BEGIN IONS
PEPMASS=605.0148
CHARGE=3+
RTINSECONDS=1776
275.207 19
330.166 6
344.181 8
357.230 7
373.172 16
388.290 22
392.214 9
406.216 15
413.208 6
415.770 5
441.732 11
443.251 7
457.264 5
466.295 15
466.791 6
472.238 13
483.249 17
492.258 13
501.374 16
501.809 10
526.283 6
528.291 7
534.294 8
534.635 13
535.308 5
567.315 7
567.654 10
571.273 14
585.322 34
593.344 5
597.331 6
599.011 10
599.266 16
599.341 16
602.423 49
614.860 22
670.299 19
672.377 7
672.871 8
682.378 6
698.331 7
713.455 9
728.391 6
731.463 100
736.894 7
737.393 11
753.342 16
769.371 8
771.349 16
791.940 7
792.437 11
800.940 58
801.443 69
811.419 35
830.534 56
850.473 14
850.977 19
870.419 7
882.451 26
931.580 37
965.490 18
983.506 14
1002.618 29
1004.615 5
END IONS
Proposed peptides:
#1 IVKEDPEATVETIIKK, 99%
Modifications: none; Molecular formula: C81H141N19O27; Monoisotopic mass: 1812.0244 Da; Explained intensity: 82%; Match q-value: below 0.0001; Observed mass: 1812.023 Da; Order not shown by the fragments: none
Fragment matches: 731.463 y6, 801.443 y14^2 isotope, 800.940 y14^2, 830.534 y7, 602.423 y5, 931.580 y8, 811.419 b7, 585.322 b5, 1002.618 y9, 882.451 b8, 614.860 y11^2, 388.290 y3, 850.977 y15^2 isotope, 275.207 y2, 965.490 b9-18, 483.249 b9-18^2, 373.172 int. KED, 599.341 parent-17^3, 501.374 y4, 406.216 b7^2, 466.295 y8^2, 850.473 y15^2, 983.506 b9, 492.258 b9^2, 472.238 int. VKED, 441.732 b8^2, 737.393 y13^2 isotope, 792.437 y14-17^2, 501.809 y9^2, 599.011 parent-18^3, 713.455 y6-18, 534.294 y14^3, 344.181 int. ETI, 672.377 y12^2, 736.894 y13^2, 443.251 int. VETI, 791.940 y14-18^2, 567.315 b5-18, 357.230 y6-18^2, 682.378 b6, 330.166 int. TVE, 415.770 y7^2, 457.264 int. ETII

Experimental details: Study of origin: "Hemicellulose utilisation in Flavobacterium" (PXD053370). Source organism: Flavobacterium sp. F52. The sample: strain: DSM2064 (UW101); material: whole cells; medium: minimal A medium with glucose. The protease here was trypsin. Tandem mass spectra were obtained on Orbitrap Fusion.